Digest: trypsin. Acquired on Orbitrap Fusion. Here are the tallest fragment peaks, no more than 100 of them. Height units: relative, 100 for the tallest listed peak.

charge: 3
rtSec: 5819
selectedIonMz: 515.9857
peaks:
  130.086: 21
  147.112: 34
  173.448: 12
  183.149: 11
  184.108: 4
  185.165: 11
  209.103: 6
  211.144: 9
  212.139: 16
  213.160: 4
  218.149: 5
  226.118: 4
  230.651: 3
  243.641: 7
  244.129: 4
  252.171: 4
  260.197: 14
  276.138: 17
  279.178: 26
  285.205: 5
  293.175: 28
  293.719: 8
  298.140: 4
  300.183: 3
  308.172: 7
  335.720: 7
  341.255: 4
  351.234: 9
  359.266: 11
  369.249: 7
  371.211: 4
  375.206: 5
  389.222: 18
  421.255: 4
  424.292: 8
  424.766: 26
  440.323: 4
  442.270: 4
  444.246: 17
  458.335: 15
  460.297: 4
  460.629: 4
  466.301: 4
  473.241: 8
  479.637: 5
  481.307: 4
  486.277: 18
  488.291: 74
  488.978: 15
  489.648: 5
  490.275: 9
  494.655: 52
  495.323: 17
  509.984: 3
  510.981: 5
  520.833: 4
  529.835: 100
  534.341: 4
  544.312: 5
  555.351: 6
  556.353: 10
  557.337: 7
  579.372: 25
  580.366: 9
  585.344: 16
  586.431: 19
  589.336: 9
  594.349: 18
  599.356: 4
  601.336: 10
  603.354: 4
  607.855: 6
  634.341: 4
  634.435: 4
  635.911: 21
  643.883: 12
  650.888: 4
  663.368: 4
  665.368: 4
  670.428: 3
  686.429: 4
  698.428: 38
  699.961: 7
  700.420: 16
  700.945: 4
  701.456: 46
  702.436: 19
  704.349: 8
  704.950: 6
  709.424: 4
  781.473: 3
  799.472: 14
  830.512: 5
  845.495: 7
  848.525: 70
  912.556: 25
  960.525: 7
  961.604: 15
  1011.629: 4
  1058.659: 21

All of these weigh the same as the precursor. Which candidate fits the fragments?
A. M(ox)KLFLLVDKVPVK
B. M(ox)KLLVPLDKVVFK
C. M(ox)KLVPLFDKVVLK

It's C: M(ox)KLVPLFDKVVLK. b and y ion matches: 8 for A, 10 for B and 28 for C.

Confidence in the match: very strong, 99%
Assignments: 130.086 is y1-NH3, 147.112 is y1, 183.149 is internal-PL-CO, 185.165 is internal-LV-CO, 211.144 is internal-PL, 212.139 is b2-CH4SO, 213.160 is internal-LV, 244.129 is internal-DK, 260.197 is y2, 276.138 is b2, 285.205 is y5-NH3++, 293.175 is b5++, 293.719 is y5++, 341.255 is y3-H2O, 351.234 is y6++, 359.266 is y3, 371.211 is b3-H2O, 389.222 is b3, 424.292 is b4-CH4SO, 424.766 is y7++, 440.323 is y4-H2O, 442.270 is internal-DKVV, 458.335 is y4, 460.297 is a4, 473.241 is internal-PLFD, 481.307 is y8++, 488.291 is b4, 494.655 is p-CH4SO+++, 509.984 is p-H2O+++, 520.833 is y9-H2O++, 529.835 is y9++, 579.372 is y10++, 585.344 is b5, 586.431 is y5, 594.349 is b10++, 601.336 is internal-PLFDK, 635.911 is y11++, 643.883 is b11++, 698.428 is b6, 699.961 is y12++, 700.420 is b12++, 701.456 is y6, 830.512 is y7-H2O, 845.495 is b7, 848.525 is y7, 960.525 is b8, 961.604 is y8, 1058.659 is y9